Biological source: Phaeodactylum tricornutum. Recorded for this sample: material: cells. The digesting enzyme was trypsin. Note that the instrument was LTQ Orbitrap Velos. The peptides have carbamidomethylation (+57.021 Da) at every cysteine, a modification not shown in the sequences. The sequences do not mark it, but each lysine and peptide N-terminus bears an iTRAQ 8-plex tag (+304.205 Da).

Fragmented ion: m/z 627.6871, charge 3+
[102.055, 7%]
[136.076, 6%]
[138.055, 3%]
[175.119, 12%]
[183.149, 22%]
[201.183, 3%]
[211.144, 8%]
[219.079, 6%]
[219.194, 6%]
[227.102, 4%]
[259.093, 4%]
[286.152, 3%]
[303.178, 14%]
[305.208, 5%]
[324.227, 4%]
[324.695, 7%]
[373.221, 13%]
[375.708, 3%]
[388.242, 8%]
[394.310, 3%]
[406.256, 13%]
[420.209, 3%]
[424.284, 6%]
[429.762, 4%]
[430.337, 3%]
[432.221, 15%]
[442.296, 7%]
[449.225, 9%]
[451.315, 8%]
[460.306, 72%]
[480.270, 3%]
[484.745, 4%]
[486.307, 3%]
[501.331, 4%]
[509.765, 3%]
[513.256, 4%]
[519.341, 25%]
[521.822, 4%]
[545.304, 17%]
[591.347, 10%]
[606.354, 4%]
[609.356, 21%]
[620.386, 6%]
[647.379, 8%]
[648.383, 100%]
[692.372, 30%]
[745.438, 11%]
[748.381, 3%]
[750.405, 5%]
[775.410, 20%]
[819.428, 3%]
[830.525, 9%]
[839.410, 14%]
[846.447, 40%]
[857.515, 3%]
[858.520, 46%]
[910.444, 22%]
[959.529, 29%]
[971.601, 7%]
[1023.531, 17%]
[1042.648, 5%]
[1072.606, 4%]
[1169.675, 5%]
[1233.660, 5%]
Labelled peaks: b3 at 648.383 | b5 at 858.520 | y7-CH4SO at 846.447 | y5 at 692.372 | y8-CH4SO at 959.529 | b2 at 519.341 | y7 at 910.444 | int. PI-CO at 183.149 | y6-CH4SO at 775.410 | y4 at 545.304 | y8 at 1023.531 | y3 at 432.221 | y6 at 839.410 | y2 at 303.178 | b1 at 406.256 | y1 at 175.119 | b4 at 745.438 | a5 at 830.525 | int. PI at 211.144 | b6 at 971.601 | imm. E at 102.055 | a3 at 620.386 | int. AM[+15.9949] at 219.079 | y10 at 1233.660 | b7 at 1042.648 | b2-H2O at 501.331 | int. EP at 227.102 | precursor-CH4SO^3 at 606.354 | int. PIL at 324.227 | y2-NH3 at 286.152 | y6^2 at 420.209
Candidates:
#1 TLEPILAM[+15.9949]FIQ[+0.9840]QR, 0.98
Modifications: oxidation on M8 and deamidation on Q11
Formula: C78[13C]7H141N20[15N]O24S
Precursor error: +0.6 ppm
Bond coverage: 12 of 12
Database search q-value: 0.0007
Protein: assimilatory sulfite reductase (ferredoxin) (PHATRDRAFT_24374, B7FRM6)
Protein positions: 588-600
Measured neutral mass: 1880.039 Da